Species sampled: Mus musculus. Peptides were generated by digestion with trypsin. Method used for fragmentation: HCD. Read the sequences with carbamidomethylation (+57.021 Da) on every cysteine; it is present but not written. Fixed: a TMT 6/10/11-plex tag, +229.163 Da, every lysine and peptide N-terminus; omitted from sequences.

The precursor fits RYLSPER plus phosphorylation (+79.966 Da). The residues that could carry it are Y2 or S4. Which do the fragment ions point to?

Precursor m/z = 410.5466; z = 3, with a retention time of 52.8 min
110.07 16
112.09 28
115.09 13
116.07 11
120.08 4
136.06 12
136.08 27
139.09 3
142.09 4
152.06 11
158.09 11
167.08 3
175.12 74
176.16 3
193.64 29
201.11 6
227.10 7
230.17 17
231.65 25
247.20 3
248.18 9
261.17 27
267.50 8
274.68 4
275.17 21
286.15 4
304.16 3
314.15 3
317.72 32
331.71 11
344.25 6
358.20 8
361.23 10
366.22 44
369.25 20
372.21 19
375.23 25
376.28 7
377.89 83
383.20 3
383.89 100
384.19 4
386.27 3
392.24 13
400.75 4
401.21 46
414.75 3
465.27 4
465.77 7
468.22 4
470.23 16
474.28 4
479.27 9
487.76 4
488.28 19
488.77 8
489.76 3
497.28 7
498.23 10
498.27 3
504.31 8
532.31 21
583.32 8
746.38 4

Assigned site S4: RYLS[+79.9663]PER. On the basis of b2^2 at 275.17 and b3^2 at 331.71, the site that fits is S4, not Y2.

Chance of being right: 99%
Labelled peaks: 377.89 -> p-H3PO4^3 | 175.12 -> y1 | 401.21 -> y3 | 366.22 -> b4-H3PO4^2 | 193.64 -> b1^2 | 112.09 -> immonium R-NH3 | 136.08 -> immonium Y | 532.31 -> b2-NH3 | 275.17 -> b2^2 | 230.17 -> intact tag | 470.23 -> y4-H3PO4 | 331.71 -> b3^2 | 158.09 -> y1-NH3 | 479.27 -> b6-H3PO4^2 | 583.32 -> y5-H3PO4 | 227.10 -> internal-PE | 201.11 -> y3^2 | 384.19 -> y3-NH3 | 746.38 -> y6-H3PO4 | 286.15 -> y2-H2O | 386.27 -> b1 | 414.75 -> b5-H3PO4^2 | 304.16 -> y2 | 383.20 -> y3-H2O